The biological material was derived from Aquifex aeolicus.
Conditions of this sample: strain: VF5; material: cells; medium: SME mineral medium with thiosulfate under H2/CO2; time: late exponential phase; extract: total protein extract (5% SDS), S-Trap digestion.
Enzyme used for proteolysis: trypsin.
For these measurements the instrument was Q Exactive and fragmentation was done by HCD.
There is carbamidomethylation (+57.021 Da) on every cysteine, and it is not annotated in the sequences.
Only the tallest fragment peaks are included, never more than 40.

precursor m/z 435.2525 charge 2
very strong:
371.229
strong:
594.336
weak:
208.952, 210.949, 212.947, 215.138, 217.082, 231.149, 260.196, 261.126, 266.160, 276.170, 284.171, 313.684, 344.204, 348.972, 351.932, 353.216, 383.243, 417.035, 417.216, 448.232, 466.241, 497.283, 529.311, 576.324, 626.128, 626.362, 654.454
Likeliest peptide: FKPNVHK - near certain, 98%
Modified residues: none; Formula: C41H64N12O9; Theoretical neutral mass: 868.4919 Da; Share of listed intensity explained: 27%; Bonds covered: 4 of 6; Protein's organism: Aquifex aeolicus; Neutral mass: 868.490 Da; Peptide ends: one end was not made by the enzyme
Interpreted peaks: [(594.336, "y(5)"), (284.171, "y(2)"), (448.232, "internal-PNVH"), (266.160, "y(2)-H2O"), (276.170, "b(2)"), (497.283, "y(4)"), (383.243, "y(3)")]